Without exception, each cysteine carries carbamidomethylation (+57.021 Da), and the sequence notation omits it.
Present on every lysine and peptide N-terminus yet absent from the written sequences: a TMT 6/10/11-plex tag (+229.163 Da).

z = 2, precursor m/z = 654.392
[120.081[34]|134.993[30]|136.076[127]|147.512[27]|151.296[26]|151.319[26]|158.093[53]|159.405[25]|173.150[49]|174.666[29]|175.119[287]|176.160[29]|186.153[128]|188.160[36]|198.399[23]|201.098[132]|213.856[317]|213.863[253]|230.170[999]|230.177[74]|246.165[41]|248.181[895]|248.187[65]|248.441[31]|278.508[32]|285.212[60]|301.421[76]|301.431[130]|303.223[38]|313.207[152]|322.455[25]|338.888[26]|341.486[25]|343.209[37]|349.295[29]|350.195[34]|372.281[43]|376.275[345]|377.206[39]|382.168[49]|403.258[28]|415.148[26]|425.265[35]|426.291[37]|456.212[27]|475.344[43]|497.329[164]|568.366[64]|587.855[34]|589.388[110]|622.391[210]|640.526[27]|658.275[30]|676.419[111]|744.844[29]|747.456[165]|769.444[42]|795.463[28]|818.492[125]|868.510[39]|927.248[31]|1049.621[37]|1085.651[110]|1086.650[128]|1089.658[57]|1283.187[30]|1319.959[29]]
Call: M[Oxidation]LAASGGVK
Match confidence: fairly confident, 90%
Alternative assignments: none
PTMs: oxidation on M1 | Calculated mass: 1306.7685 Da | Explained intensity: 37% | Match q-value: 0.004 | Protein match: Serine/threonine-protein kinase TBK1 (Tbk1, Q9WUN2) | Species: Mus musculus | Observed mass: 1306.769 Da
Annotation: 230.170 is whole tag | 376.275 is y(1) | 377.206 is b(1) | 426.291 is b(2)-CH4SO | 475.344 is y(2) | 497.329 is b(3)-CH4SO | 568.366 is b(4)-CH4SO | 589.388 is y(4) | 622.391 is prec-CH4SO(2+) | 676.419 is y(5) | 747.456 is y(6) | 769.444 is b(7)-CH4SO | 818.492 is y(7) | 868.510 is b(8)-CH4SO

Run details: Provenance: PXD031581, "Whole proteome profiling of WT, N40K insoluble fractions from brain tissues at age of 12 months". Species: Mus musculus. The digest was prepared with trypsin. Fragmentation: HCD; instrument: Q Exactive HF.